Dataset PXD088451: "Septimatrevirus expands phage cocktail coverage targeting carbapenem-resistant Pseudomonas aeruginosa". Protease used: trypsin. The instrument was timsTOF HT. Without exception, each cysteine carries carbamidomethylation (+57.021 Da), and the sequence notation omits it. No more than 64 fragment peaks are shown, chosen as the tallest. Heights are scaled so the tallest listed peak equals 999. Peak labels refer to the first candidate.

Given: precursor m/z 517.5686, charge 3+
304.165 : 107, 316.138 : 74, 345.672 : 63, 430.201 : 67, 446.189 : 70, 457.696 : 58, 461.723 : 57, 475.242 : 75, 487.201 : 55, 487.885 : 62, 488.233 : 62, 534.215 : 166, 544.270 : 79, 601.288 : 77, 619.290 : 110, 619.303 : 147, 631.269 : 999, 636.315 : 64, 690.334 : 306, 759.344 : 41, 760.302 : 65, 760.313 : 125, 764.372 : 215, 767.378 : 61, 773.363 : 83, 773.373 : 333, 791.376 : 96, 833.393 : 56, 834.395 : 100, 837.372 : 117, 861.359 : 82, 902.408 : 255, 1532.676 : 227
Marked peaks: y2 +ER at 304.165; y4 +DD at 534.215; y5 +P at 631.269; y5^2 at 316.138; y6 +E at 760.313; y7 +T at 861.359; b4 at 475.242; b6 +SG at 619.290; b7 +A at 690.334; b7^2 at 345.672; b8 +T at 791.376; y8-H2O^2 at 457.696; b5-H2O at 544.270; b6-H2O at 601.288; b8-H2O at 773.373; b9-H2O at 902.408
Best hit: HHSLSGATEPDDER
Reliability: 0.99
Runners-up: nothing close
PTMs: none
Formula: C62H95N21O26
Calculated mass: 1549.6757 Da
Matched intensity: 66%